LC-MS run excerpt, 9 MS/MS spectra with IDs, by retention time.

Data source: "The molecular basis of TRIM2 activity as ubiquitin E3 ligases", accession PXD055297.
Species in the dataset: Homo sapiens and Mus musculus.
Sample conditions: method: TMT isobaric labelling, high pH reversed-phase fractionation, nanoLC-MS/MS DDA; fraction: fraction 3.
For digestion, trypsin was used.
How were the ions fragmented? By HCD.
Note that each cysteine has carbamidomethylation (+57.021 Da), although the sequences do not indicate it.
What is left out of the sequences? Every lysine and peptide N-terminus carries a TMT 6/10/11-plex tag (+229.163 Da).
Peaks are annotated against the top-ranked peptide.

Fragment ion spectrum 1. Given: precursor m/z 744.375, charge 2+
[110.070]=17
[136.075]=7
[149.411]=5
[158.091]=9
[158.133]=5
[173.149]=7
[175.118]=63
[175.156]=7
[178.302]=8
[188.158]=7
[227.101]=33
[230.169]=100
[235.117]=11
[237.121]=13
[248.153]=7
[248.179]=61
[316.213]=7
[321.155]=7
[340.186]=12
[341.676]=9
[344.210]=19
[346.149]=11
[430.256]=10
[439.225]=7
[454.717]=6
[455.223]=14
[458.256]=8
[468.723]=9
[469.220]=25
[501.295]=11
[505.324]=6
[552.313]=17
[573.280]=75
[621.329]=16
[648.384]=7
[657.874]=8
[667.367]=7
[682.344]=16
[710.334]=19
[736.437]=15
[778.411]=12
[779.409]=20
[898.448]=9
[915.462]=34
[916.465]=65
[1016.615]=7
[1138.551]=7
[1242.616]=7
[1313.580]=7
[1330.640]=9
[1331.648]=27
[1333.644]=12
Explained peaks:
immonium H 110.070
immonium Y 136.075
y1-NH3 158.091
y1 175.118
intact tag 230.169
a1 316.213
y2-NH3 321.155
int PEI 340.186
b1 344.210
a2 430.256
y3 439.225
b2 458.256
b6 2+ 468.723
y4 552.313
b3 573.280
a4 682.344
b4 710.334
y6 778.411
y7-NH3 898.448
y7 915.462
Top candidate: NNDHPEITYR
Confidence in the match: confident, 99%
Share of listed intensity explained: 50%; Cleavages seen: 7 of 9; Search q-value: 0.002; Observed mass: 1486.735 Da

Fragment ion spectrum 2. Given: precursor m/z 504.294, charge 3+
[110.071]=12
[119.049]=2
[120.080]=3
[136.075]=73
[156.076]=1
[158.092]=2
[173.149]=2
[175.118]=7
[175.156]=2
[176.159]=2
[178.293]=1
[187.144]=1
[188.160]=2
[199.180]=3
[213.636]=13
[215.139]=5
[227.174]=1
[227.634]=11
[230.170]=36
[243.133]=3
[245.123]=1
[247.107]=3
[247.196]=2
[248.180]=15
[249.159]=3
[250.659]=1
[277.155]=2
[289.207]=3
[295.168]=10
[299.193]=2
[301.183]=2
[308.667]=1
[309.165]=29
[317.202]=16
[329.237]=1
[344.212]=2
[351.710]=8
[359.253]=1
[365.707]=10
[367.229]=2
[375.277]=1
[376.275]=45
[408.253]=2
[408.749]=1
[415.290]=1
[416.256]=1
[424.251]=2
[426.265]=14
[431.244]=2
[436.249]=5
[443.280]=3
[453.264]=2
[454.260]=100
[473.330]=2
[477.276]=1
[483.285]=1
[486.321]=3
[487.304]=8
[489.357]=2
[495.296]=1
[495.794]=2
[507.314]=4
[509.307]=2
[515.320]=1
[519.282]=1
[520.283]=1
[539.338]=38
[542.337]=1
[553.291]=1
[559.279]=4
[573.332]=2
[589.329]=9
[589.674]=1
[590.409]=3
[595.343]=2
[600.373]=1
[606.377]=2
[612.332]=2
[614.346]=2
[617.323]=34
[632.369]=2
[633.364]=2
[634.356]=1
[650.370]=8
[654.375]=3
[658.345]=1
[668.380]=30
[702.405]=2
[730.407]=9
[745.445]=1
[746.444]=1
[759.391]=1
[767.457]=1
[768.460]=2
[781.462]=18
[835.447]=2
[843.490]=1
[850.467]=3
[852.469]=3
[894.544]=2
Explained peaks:
immonium H 110.071
immonium Y 136.075
int LL-CO 199.180
int LE-CO 215.139
int LL 227.174
b2 2+ 227.634
intact tag 230.170
int LE 243.133
int YL-CO 249.159
int YL 277.155
a1 289.207
b3 2+ 309.165
b1 317.202
b4 2+ 365.707
y1 376.275
a2 426.265
b2-H2O 436.249
b2 454.260
int YLLE 519.282
y2 539.338
a3 589.329
b3 617.323
y3-H2O 650.370
y3 668.380
b4 730.407
y4 781.462
b5 843.490
y5 894.544
Top candidate: SHYLLEYK
Confidence in the match: confident, 99%
Share of listed intensity explained: 74%; Cleavages seen: 7 of 7; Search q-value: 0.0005; Observed mass: 1509.860 Da

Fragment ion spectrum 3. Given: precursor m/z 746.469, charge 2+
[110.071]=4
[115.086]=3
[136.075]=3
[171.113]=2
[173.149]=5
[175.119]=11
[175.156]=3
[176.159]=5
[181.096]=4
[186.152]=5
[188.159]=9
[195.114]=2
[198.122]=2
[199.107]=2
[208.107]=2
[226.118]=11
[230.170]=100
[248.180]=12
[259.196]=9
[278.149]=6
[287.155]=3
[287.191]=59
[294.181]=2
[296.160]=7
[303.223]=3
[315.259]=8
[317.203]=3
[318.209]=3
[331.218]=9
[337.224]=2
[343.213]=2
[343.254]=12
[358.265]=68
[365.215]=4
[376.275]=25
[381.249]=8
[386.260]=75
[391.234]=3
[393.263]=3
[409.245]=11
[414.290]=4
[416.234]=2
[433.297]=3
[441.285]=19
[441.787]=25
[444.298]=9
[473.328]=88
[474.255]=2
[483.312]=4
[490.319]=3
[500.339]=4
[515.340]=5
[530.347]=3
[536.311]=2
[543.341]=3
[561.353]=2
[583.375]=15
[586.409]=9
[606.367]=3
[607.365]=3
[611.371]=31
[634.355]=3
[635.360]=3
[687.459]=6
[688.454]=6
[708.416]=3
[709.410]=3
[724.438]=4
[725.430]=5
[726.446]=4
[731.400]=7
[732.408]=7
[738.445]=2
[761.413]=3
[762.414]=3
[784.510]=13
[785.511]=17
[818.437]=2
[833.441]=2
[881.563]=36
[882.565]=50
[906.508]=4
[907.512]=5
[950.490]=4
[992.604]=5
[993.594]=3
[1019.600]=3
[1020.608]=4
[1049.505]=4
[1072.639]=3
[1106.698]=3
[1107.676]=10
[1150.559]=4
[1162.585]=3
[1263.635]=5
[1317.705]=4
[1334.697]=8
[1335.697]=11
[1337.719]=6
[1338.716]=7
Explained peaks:
int PT-CO 171.113
int PT-H2O 181.096
int PP 195.114
int PQ-CO 198.122
int PT 199.107
int PQ 226.118
intact tag 230.170
a1 259.196
int PPT-H2O 278.149
b1 287.191
int PPT 296.160
a2 358.265
y1 376.275
b2 386.260
int PPTL 409.245
y6 2+ 441.285
y2 473.328
b3 483.312
a4 583.375
y3 586.409
b4 611.371
int PQPPTL 634.355
y4 687.459
b5 708.416
y5 784.510
y6 881.563
y7-NH3 992.604
b8 1019.600
Top candidate: GVPQPPTLPK
Confidence in the match: confident, 99%
Share of listed intensity explained: 61%; Cleavages seen: 9 of 9; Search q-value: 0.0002; Observed mass: 1490.923 Da

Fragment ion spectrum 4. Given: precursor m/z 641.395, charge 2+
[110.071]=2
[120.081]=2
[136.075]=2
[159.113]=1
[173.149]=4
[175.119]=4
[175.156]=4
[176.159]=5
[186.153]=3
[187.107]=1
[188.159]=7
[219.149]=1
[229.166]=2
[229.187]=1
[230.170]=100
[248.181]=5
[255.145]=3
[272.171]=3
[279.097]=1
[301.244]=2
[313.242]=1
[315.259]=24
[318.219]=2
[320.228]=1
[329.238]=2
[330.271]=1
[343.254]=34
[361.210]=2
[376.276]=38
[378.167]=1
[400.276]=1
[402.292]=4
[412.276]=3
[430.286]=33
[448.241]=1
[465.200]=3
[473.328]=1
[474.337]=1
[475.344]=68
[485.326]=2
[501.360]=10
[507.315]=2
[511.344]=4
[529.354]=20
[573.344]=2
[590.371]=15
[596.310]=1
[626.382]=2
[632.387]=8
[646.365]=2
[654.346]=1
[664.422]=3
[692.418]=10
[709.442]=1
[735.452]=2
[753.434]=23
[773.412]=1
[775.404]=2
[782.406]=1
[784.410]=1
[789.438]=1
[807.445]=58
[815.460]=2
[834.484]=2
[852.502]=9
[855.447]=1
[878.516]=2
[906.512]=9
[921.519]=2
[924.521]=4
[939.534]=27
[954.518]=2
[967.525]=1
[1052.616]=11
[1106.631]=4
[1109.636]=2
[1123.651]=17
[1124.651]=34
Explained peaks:
immonium Y 136.075
int SV-CO 159.113
int SV 187.107
intact tag 230.170
int YD 279.097
a1 315.259
b1 343.254
y1 376.276
int VYD 378.167
a2 402.292
b2-H2O 412.276
b2 430.286
int SVYD 465.200
y2 475.344
a3 501.360
b3-H2O 511.344
b3 529.354
y3-NH3 573.344
y3 590.371
p-H2O 2+ 632.387
a4 664.422
b4 692.418
y4 753.434
b5-H2O 789.438
b5 807.445
y5-H2O 834.484
y5 852.502
a6 878.516
b6 906.512
y6-H2O 921.519
y6 939.534
Top candidate: LSVYDVK
Confidence in the match: confident, 99%
Share of listed intensity explained: 76%; Cleavages seen: 6 of 6; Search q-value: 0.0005; Observed mass: 1280.775 Da

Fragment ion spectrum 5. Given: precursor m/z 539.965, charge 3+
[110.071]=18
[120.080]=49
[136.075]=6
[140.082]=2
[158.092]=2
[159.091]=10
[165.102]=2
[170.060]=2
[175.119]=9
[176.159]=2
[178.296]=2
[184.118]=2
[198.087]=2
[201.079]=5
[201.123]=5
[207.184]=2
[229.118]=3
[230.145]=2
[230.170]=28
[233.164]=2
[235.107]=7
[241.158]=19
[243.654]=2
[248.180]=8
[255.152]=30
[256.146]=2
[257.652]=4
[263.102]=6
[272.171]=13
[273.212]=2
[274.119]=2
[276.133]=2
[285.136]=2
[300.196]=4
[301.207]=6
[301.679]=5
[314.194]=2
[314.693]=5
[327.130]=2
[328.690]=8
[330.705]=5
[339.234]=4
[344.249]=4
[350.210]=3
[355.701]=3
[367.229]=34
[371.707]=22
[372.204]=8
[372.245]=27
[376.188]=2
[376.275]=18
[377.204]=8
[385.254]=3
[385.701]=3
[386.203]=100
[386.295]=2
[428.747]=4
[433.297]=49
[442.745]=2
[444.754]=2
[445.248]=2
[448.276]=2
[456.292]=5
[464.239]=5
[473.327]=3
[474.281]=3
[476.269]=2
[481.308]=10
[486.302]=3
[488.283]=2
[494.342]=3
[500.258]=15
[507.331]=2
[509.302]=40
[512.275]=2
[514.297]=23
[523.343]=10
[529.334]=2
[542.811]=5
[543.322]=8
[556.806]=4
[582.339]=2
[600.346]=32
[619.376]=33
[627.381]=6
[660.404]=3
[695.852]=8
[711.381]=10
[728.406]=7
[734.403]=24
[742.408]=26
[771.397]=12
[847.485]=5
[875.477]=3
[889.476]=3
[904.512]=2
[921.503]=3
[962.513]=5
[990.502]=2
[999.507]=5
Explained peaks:
immonium H 110.071
immonium F 120.080
immonium W 159.091
int DI-CO 201.123
int DI 229.118
intact tag 230.170
int FD-CO 235.107
b3 2+ 255.152
int FD 263.102
a1 273.212
int HF 285.136
b1 301.207
y3-NH3 2+ 301.679
b4 2+ 328.690
a2 344.249
b2 372.245
int FDI 376.188
y1 376.275
b5 2+ 386.203
y2 433.297
b6 2+ 442.745
a3 481.308
b7 2+ 500.258
b3 509.302
y3 619.376
y4 734.403
b5 771.397
y5 847.485
y6 962.513
b7 999.507
Top candidate: AAHFDIDWGK
Confidence in the match: confident, 99%
Share of listed intensity explained: 57%; Cleavages seen: 9 of 9; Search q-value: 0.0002; Observed mass: 1616.873 Da
Apparently also in the isolation window: HFLDFQGSAIPR (3+), giving y1 175.119, y2 272.171, y3 385.254, y4 456.292, b2 514.297, y5 543.322, y6 600.346, b3 627.381, y7 728.406, b4 742.408, y8 875.477, b5 889.476, y9 990.502

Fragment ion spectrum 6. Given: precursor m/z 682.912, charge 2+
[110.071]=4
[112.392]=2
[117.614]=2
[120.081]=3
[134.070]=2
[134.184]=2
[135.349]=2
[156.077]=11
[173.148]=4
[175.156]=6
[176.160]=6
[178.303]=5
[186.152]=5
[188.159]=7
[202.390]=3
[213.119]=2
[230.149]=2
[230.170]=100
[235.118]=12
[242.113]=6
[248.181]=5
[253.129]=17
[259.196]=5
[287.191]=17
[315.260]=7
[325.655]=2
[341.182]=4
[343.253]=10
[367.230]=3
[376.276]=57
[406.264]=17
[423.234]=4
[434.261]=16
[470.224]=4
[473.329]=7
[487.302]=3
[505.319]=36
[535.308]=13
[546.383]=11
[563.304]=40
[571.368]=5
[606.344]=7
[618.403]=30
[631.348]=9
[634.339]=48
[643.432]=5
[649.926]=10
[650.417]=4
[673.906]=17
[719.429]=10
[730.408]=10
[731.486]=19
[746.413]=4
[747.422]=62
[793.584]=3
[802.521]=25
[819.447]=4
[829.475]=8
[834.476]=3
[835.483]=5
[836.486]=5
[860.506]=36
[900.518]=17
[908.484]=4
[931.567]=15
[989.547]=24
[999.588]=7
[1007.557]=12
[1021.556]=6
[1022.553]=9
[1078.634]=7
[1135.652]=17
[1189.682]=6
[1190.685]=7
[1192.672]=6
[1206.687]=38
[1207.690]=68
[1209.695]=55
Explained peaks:
immonium F 120.081
intact tag 230.170
a1 259.196
b1 287.191
y1 376.276
a2 406.264
b2 434.261
y2-H2O 487.302
y2 505.319
a3 535.308
b3 563.304
a4 606.344
y3 618.403
b4 634.339
p-H2O 2+ 673.906
a5 719.429
y4 731.486
b5 747.422
y5 802.521
b6 860.506
y6 931.567
b7 989.547
y7 1078.634
Top candidate: GFEALIEK
Confidence in the match: confident, 99%
Share of listed intensity explained: 56%; Cleavages seen: 7 of 7; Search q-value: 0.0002; Observed mass: 1363.809 Da

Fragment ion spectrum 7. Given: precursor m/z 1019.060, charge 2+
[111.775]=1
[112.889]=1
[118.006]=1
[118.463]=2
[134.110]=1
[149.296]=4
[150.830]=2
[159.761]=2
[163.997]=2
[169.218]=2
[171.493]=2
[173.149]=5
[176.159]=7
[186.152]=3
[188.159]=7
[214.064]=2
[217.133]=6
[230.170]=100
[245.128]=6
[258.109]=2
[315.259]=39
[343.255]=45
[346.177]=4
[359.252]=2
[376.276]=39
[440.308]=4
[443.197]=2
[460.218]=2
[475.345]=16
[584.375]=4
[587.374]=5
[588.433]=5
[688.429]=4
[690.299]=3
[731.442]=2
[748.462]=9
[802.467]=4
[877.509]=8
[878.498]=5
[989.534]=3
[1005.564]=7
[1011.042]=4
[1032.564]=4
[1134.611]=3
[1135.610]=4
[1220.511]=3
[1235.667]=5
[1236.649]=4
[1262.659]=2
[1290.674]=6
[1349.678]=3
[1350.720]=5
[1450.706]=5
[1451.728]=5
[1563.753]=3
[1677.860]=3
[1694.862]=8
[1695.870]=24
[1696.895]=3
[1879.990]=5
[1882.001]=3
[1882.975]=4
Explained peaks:
int PF-CO 217.133
intact tag 230.170
int PF 245.128
int EQ 258.109
a1 315.259
b1 343.255
int PFT 346.177
y1-NH3 359.252
y1 376.276
b2 440.308
int PFTN 460.218
y2 475.345
b3 587.374
y3 588.433
b4 688.429
y4-NH3 731.442
y4 748.462
b5 802.467
y5 877.509
y6 1005.564
b7 1032.564
y7 1134.611
y8 1235.667
y9 1349.678
y12-NH3 1677.860
y12 1694.862
Top candidate: LPFTNTEQECLVK
Confidence in the match: confident, 99%
Share of listed intensity explained: 70%; Cleavages seen: 12 of 12; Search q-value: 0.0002; Observed mass: 2036.105 Da

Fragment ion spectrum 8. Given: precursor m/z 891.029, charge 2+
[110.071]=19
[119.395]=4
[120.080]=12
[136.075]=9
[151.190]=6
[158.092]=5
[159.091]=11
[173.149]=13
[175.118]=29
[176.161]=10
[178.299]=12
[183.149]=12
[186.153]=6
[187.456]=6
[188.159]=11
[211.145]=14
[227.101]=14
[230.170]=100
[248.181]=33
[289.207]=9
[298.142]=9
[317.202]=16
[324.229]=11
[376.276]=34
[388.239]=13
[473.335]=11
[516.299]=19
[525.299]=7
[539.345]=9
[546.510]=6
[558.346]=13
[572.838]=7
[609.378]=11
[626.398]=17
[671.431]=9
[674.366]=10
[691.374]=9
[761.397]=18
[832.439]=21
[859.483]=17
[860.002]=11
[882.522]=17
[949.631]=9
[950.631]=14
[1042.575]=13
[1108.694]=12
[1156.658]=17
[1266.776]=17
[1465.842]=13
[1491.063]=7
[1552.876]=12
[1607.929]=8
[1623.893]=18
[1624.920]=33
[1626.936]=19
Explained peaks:
y1-NH3 158.092
y1 175.118
intact tag 230.170
a1 289.207
b1 317.202
int PLL 324.229
b2 388.239
b3 516.299
y5-NH3 609.378
y5 626.398
b5 674.366
b6 761.397
b7 832.439
p-NH3 2+ 882.522
y8 949.631
b9 1042.575
Top candidate: SAQGTSAPLLPLLQR
Confidence in the match: confident, 99%
Share of listed intensity explained: 39%; Cleavages seen: 9 of 14; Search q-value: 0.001; Observed mass: 1780.043 Da

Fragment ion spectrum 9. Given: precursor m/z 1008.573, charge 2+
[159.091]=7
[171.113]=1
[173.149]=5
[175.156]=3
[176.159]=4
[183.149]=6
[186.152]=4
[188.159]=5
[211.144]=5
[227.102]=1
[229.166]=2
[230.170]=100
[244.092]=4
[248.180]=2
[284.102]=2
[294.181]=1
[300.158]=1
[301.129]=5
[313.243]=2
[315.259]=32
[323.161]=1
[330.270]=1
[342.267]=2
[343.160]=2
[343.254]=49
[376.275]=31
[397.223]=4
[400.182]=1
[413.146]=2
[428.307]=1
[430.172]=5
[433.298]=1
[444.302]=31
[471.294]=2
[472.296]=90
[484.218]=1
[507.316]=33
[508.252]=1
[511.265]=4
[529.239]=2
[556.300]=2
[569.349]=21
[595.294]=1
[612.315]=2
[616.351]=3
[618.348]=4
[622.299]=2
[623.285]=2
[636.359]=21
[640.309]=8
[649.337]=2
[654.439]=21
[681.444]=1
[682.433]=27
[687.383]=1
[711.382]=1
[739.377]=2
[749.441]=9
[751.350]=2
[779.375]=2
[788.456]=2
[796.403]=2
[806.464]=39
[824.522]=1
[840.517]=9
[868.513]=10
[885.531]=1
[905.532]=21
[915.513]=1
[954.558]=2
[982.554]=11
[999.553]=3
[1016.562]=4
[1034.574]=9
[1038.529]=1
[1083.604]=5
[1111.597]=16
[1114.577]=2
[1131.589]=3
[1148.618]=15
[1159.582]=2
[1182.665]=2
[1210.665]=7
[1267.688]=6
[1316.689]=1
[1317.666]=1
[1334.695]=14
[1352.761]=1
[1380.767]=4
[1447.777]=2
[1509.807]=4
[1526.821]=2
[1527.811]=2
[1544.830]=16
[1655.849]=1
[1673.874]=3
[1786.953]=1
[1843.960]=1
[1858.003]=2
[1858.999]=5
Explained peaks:
immonium W 159.091
int GL 171.113
int PI-CO 183.149
int PI 211.144
int EP 227.102
intact tag 230.170
int NE 244.092
int GLE 300.158
int WN 301.129
a1 315.259
int NEV 343.160
b1 343.254
y1 376.275
int PIW 397.223
int NEVG 400.182
int WNE 430.172
a2 444.302
b2 472.296
y2 507.316
int PIWN 511.265
int WNEV 529.239
b3 569.349
y3-H2O 618.348
y3 636.359
int PIWNE 640.309
a4 654.439
b4 682.433
int PIWNEV 739.377
y4 749.441
y5-H2O 788.456
y5 806.464
a5 840.517
b5 868.513
y6 905.532
a6 954.558
b6 982.554
p-H2O 2+ 999.553
y7-H2O 1016.562
y7 1034.574
a7 1083.604
b7 1111.597
y8-NH3 1131.589
y8 1148.618
a8 1182.665
b8 1210.665
b9 1267.688
y9-H2O 1316.689
y9-NH3 1317.666
y9 1334.695
b10 1380.767
y10 1447.777
b11 1509.807
y11-H2O 1526.821
y11-NH3 1527.811
y11 1544.830
y12 1673.874
Top candidate: LEPIWNEVGLEMK
Confidence in the match: fairly confident, 90%
Share of listed intensity explained: 89%; Cleavages seen: 12 of 12; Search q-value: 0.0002; Observed mass: 2015.131 Da